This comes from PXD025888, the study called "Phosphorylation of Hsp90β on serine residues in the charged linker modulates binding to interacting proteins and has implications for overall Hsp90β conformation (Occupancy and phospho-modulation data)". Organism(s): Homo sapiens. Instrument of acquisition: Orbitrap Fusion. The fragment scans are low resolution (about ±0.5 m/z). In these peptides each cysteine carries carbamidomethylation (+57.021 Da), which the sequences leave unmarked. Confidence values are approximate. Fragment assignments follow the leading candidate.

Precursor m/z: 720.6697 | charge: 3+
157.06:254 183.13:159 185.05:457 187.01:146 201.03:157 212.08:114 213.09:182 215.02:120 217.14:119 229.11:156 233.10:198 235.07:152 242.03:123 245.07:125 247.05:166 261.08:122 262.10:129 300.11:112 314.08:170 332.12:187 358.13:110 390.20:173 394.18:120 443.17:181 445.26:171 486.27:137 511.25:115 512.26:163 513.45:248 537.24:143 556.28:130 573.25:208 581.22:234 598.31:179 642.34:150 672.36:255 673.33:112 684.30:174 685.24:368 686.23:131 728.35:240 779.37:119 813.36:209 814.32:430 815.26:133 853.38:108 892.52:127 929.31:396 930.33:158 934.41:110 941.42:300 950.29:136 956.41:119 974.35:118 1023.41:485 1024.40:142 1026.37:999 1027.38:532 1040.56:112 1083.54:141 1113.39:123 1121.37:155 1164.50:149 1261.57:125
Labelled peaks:
m/z 511.25: y3 +YYR[Label:13C(6)15N(4)]
m/z 598.31: y4 +S
m/z 685.24: y5 +S
m/z 814.32: y6 +E
m/z 929.31: y7 +D
m/z 1026.37: y8 +P
m/z 1113.39: y9 +S
m/z 332.12: b3 +SPF
m/z 445.26: b4 +L
m/z 573.25: b5 +Q
m/z 672.36: b6 +V
m/z 581.22: y4-NH3
m/z 314.08: b3-H2O
m/z 556.28: b5-NH3
m/z 157.06: a2
m/z 185.05: y1 or b2
m/z 673.33: b6 isotope
m/z 686.23: y5 isotope
m/z 815.26: y6 isotope
m/z 930.33: y7 isotope
m/z 1027.38: y8 isotope
ID: SPFLQVFNNSPDESSYYR[Label:13C(6)15N(4)] (99%)
Mods: a heavy SILAC label on R18 | Elemental formula: C91[13C]6H136N20[15N]4O32 | Error: +1.7 ppm | Share of listed intensity explained: 46% | Backbone bonds with an ion: 11 of 17 | Protein: Protein transport protein Sec23B (SEC23B, Q15437) | Location: 589-606